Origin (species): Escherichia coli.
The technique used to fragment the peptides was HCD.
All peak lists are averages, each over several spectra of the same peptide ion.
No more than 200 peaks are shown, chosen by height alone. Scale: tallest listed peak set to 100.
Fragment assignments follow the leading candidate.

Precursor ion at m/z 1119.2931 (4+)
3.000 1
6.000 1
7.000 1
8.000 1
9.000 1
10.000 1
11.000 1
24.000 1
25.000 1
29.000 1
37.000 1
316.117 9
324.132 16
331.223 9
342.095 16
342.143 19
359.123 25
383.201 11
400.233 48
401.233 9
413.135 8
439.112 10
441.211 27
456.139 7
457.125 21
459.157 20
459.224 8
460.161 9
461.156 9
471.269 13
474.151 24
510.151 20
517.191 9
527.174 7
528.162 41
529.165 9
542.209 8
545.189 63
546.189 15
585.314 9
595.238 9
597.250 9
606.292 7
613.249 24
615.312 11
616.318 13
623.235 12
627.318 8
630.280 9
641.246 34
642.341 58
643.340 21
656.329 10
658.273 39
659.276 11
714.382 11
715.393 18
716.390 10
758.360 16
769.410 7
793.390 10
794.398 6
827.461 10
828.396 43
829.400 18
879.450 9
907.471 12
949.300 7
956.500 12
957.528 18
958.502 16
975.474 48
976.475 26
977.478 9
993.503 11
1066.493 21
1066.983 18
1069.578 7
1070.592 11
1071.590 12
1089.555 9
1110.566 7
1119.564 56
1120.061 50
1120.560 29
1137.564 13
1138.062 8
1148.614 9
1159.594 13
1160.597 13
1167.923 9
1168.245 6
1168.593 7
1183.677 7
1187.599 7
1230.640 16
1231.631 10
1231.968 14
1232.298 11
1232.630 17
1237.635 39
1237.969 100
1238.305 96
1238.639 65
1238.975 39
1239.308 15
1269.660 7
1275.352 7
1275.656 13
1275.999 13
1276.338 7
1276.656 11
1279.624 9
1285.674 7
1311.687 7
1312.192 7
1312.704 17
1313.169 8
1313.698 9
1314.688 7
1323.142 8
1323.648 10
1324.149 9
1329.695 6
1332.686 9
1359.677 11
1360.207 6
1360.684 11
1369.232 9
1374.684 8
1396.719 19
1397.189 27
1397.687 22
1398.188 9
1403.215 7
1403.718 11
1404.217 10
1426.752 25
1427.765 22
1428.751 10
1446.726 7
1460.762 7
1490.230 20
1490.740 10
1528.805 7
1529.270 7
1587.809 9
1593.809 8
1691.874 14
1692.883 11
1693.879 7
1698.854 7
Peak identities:
ion	m/z
y3 +PQR	400.233
y4 +A	471.269
y5 +N	585.314
b3 +DNE	359.123
b4 +D	474.151
b5 +A	545.189
b6 +L	658.273
b3-NH3	342.095
b4-H2O	456.139
b4-NH3	457.125
b5-H2O	527.174
b5-NH3	528.162
b6-NH3	641.246
b19-H2O^2	975.474
a5	517.191
a6	630.280
int. EDA	316.117
y3 isotope	401.233
b5-NH3 isotope	529.165
b5 isotope	546.189
b6 isotope	659.276
Leading candidate: DNEDALPLGSTAEHLSGLFYIQEASSMLPVAALFADDNAPQR (tentative)